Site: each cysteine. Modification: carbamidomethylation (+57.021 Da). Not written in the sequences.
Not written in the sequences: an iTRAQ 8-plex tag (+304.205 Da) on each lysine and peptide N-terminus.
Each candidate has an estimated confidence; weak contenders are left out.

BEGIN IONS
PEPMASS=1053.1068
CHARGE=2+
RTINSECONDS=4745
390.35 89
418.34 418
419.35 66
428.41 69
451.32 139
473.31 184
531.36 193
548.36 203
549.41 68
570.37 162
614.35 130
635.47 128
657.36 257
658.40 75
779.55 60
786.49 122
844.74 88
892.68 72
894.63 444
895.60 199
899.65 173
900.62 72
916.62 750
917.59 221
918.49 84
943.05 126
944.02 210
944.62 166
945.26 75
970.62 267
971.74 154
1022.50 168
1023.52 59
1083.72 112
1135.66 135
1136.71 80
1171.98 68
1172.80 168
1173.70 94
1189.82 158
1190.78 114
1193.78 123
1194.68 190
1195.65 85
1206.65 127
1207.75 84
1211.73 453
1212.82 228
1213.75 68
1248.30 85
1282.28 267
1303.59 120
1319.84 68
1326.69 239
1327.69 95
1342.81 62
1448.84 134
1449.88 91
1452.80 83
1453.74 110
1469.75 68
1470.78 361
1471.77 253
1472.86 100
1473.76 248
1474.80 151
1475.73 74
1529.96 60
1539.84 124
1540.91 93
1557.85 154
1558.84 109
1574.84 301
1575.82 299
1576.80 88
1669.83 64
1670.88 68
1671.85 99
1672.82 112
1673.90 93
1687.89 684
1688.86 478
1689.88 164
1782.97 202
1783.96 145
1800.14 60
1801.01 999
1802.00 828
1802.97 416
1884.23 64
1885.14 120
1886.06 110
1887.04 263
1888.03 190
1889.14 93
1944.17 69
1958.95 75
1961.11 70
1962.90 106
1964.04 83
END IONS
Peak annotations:
  451.32 y1
  548.36 y2
  635.47 y3
  786.49 y4
  899.65 y5
  970.62 y6
  1083.72 y7
  1211.73 y8
  1326.69 y9
  1473.76 y10
  1574.84 y11
  1687.89 y12
  844.74 y12(2+)
  418.34 b1
  531.36 b2
  779.55 b4
  894.63 b5
  1022.50 b6
  1135.66 b7
  1206.65 b8
  1319.84 b9
  1470.78 b10
  1557.85 b11
  1194.68 y8-NH3
  1669.83 y12-H2O
  614.35 b3-H2O
  1452.80 b10-H2O
  1453.74 b10-NH3
  1539.84 b11-H2O
  390.35 a1
  1529.96 a11
  419.35 b1+i
  549.41 y2+i
  895.60 b5+i
  900.62 y5+i
  971.74 y6+i
  1023.52 b6+i
  1136.71 b7+i
  1195.65 y8-NH3+i
  1207.75 b8+i
  1212.82 y8+i
  1327.69 y9+i
  1471.77 b10+i
  1474.80 y10+i
  1540.91 b11-H2O+i
  1558.84 b11+i
  1575.82 y11+i
  1688.86 y12+i
Sequences that fit: {"ILTFDQLALESPK with a sodium ion in place of a proton (+21.982 Da) (unlocalised)": "fairly high, 90%"}
Protein match: Large ribosomal subunit protein eL18 (Rpl18, P12001); Measured neutral mass: 2104.199 Da

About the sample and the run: The sample is from Rattus rattus. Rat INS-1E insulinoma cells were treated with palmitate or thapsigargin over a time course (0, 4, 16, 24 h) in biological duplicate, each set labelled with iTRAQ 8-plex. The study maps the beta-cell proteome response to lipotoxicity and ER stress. Experimental condition: material: INS-1E insulinoma cells; strain: INS-1E. Enzymatic digestion was performed using trypsin. How were the spectra acquired? On LTQ Orbitrap Velos, using CID. Fragment m/z values are accurate only to about 0.5.